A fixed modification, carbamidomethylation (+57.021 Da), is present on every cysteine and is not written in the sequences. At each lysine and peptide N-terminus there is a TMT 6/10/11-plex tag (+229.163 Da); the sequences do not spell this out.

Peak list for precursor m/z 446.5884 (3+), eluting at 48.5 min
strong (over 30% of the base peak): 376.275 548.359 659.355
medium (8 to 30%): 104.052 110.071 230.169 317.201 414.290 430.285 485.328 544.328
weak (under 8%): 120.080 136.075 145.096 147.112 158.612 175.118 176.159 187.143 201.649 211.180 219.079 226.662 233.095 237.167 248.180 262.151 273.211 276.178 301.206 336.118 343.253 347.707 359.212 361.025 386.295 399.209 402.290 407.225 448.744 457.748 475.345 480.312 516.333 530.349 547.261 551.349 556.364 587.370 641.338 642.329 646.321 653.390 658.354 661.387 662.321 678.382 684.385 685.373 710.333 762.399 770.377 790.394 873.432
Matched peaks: imm. M (104.05), intact tag (230.17), MT internal (233.10), b1 (317.20), y1 (376.28), a2 (402.29), b2 (430.29), a3 (516.33), y3-H2O (530.35), b3 (544.33), y3 (548.36), b4-H2O (641.34), b4-NH3 (642.33), b4 (659.36), y4-H2O (661.39), a5 (762.40), b5 (790.39), b6-H2O (873.43)
Peptide: SLNDMTAK
Confidence: 0.99
Modifications: only the fixed ones
Formula: C51[13C]8H102N12[15N]2O18S
Share of listed intensity explained: 64%
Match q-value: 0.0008
Taxon: Felis catus
Order taken from the database: T6-A7

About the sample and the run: The sample was taken from Felis catus. Tissue bead-beaten in RIPA, spiked with beta-lactoglobulin, reduced, alkylated, acetone precipitated, trypsin/Lys-C digested, TMT 6-plex labelled, pooled, RP and SCX cleaned; nanoLC-MS/MS on Orbitrap Fusion Lumos, three injections per TMT set. Sample conditions: material: kidney cortex. Digested with trypsin. Instrument of acquisition: Orbitrap Fusion Lumos.